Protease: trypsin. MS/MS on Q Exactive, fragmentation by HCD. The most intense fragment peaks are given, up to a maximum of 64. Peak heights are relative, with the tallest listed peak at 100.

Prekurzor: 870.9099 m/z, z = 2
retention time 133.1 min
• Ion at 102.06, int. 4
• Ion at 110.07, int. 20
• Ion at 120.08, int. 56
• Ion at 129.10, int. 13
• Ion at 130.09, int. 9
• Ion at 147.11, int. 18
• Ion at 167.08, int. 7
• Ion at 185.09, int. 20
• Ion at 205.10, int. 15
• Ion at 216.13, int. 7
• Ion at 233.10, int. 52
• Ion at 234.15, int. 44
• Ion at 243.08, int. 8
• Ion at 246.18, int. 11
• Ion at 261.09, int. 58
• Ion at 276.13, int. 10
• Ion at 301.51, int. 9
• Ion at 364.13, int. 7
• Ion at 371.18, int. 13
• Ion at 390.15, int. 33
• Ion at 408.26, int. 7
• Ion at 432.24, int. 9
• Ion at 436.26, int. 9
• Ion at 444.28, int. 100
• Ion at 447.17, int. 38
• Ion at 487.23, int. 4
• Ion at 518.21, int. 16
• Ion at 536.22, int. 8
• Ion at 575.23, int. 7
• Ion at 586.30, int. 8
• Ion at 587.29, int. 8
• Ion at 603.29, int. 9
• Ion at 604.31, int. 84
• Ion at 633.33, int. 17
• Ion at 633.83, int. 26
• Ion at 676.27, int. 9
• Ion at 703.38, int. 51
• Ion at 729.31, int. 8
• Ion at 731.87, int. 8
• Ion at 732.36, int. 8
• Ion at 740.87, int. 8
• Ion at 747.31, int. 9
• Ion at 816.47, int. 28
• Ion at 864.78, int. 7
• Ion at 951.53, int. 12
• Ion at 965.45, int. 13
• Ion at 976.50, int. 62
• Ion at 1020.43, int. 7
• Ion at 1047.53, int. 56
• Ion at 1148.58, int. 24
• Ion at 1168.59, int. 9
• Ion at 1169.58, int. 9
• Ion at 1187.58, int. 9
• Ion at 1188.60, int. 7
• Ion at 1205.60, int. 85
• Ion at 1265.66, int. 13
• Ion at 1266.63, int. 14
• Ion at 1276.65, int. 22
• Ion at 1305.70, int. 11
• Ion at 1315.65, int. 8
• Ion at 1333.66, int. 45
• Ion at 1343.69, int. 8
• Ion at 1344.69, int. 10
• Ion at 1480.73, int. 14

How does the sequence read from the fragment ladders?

The neutral mass is 1739.805 Da for the 2+ precursor at m/z 870.9099.

y ladder, starting at 19.018 for water plus a proton, read from the C-terminus:
y1 147.11: +128.09 = K
y2 234.15: +87.04 = S
y4 444.28: +210.13 = perhaps L/I + P (order unknown)
y5 604.31: +160.03 = C(+57.02)
y6 703.38: +99.07 = V
y7 816.47: +113.09 = L/I
y8 976.50: +160.03 = C(+57.02)
y9 1047.53: +71.03 = A
y10 1148.58: +101.05 = T
y11 1205.60: +57.02 = G
y12 1276.65: +71.05 = A
y13 1333.66: +57.01 = G
y14 1480.73: +147.07 = F
The last y ion falls 260.08 short of MH+, which corresponds to perhaps E + M (order unknown)

The b-ion series, read from the N-terminus, with a start of 1.007 (one proton):
b2 261.09: +260.08 = perhaps E + M (order unknown)
b ion 536.22: +275.13 = perhaps F + Q, or K + M(+15.99) (order unknown)

Partial sequence: [gap 260.08]FGAGTAC[+57.0215]LVC[+57.0215][gap 210.13]SK. L stands for leucine or isoleucine, which have the same mass.

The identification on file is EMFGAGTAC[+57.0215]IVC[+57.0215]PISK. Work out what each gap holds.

EM accounts for the 260.08 gap (calc. 260.083).
PI accounts for the 210.13 gap (calc. 210.137).
The whole peptide comes to 1739.804 Da, against 1739.805 measured.

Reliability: 99%
Annotation:
102.06 → a1
120.08 → imm F
129.10 → y1-H2O
130.09 → y1-NH3
147.11 → y1
205.10 → int FG
216.13 → y2-H2O
233.10 → a2
234.15 → y2
243.08 → b2-H2O
261.09 → b2
276.13 → int FGA
371.18 → int C[+57.0215]PI
390.15 → b3-H2O
444.28 → y4
447.17 → b4-H2O
518.21 → b5-H2O
536.22 → b5
575.23 → b6-H2O
586.30 → y5-H2O
587.29 → y5-NH3
604.31 → y5
676.27 → b7-H2O
703.38 → y6
731.87 → y14-H2O++
732.36 → y14-H2O++ isotope
740.87 → y14++
747.31 → b8-H2O
816.47 → y7
976.50 → y8
1020.43 → b10-H2O
1047.53 → y9
1148.58 → y10
1205.60 → y11
1276.65 → y12
1315.65 → y13-H2O
1333.66 → y13
1480.73 → y14